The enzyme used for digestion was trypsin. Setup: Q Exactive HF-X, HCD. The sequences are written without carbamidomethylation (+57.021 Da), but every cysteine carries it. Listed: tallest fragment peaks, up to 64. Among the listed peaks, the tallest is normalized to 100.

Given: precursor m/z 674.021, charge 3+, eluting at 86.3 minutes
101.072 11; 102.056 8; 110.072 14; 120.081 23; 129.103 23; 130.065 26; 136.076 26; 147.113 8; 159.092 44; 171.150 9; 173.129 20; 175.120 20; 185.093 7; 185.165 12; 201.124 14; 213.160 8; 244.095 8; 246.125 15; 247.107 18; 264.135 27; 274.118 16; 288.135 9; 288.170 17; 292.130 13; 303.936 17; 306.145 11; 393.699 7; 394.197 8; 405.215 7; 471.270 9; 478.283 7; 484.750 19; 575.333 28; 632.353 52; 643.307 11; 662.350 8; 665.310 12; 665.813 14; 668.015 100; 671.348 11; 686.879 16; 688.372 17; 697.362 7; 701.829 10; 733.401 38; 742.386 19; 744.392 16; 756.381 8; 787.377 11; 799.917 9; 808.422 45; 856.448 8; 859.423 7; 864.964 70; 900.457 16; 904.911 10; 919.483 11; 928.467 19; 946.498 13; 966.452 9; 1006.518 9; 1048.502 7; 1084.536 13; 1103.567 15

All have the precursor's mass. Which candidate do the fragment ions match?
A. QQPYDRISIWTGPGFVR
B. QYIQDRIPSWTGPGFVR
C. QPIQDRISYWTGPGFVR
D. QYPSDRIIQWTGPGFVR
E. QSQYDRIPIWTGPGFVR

Select B (QYIQDRIPSWTGPGFVR).

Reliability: confident, 99%
Assigned peaks:
ion	m/z
a1	101.072
imm F	120.081
imm Y	136.076
imm W	159.092
y1	175.120
internal-PS	185.093
internal-QD	244.095
a2	264.135
b2-H2O	274.118
internal-WT	288.135
y5++	288.170
b2	292.130
b6-H2O++	393.699
b3	405.215
y4	478.283
y5	575.333
y6	632.353
precursor-H2O+++	668.015
y12++	686.879
y7	733.401
y13++	744.392
b6-NH3	787.377
y14-NH3++	799.917
y14++	808.422
y15-NH3++	856.448
y15++	864.964
b7-NH3	900.457
y8	919.483
y16++	946.498
y9	1006.518
b9-NH3	1084.536
y10	1103.567